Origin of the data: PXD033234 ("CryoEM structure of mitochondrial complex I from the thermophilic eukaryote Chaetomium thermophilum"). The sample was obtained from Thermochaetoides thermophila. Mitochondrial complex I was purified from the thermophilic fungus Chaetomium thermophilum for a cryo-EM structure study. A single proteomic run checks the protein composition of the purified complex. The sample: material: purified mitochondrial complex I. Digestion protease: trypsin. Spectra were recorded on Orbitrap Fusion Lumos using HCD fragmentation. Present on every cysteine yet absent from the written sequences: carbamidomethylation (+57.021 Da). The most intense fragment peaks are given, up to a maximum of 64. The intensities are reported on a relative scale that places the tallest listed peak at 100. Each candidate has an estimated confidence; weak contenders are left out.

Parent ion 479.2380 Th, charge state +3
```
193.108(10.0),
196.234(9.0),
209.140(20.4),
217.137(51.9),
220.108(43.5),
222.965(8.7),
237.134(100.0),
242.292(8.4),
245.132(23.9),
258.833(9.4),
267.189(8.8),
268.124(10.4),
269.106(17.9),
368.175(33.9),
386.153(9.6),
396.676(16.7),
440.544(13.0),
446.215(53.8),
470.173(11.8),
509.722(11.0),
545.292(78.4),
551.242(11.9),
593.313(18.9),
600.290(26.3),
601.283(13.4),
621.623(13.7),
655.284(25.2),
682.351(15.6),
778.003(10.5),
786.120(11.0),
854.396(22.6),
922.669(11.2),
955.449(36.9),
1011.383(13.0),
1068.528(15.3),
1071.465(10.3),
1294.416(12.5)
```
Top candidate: VHMLTGDHPETAK
Reliability: very strong
Lower-ranked matches: none
PTMs: none
Explained intensity: 61%
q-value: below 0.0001
Protein match: P-type Na(+) transporter (CTHT_0030720, G0S451)
Location: 693-705
Precursor neutral mass: 1434.692 Da
Order not fixed by the main ion series: V1-H2, G6-D7, P9-K13
Identified fragments: 545.29 y5+ | 682.35 y6+ | 854.40 y8+ | 955.45 y9+ | 1068.53 y10+ | 600.29 y11++ | 237.13 b2+ | 368.18 b3+ | 446.22 b8++ | 209.14 a2+ | 217.14 internal ML-CO | 245.13 internal ML | 269.11 internal HM